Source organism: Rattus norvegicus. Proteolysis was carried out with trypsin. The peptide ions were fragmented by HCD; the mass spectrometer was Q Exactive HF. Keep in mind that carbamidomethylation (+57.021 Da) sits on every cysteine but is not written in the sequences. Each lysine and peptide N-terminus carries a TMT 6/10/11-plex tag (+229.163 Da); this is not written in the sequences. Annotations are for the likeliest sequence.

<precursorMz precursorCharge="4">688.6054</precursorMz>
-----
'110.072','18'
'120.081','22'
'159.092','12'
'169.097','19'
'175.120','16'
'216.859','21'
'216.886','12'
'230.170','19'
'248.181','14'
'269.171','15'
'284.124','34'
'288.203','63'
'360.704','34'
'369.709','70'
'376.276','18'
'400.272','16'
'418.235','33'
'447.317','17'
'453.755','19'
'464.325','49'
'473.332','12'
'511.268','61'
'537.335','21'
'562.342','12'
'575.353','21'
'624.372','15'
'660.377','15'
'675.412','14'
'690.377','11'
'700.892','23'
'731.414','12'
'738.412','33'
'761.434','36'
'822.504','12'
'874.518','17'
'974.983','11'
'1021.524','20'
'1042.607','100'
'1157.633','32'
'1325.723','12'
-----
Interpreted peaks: 110.07 immonium H; 120.08 immonium F; 159.09 immonium W; 230.17 tag ion; 376.28 y1; 447.32 y2; 562.34 y3; 660.38 b3; 700.89 y11²⁺; 731.41 b4
Peptide: LWMATM(ox)QEDPVASSHFIDAK, probability 0.90
Mods: oxidation on M6
Formula: C117[13C]8H193N27[15N]2O36S2
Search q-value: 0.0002
Source protein: Glutathione S-transferase omega-1 (Gsto1, Q9Z339)
Location: 201-220
Neutral mass: 2750.392 Da
Further peaks fit a co-eluting peptide: AVHSNPADPALWSLLSR, charge 3, m/z 688.38; its peaks: 175.12 y1; 537.34 b3; 575.35 y5; 624.37 b4; 738.41 b5; 761.43 y6; 874.52 y7; 1021.52 b8; 1042.61 y9; 1157.63 y10; 1325.72 y12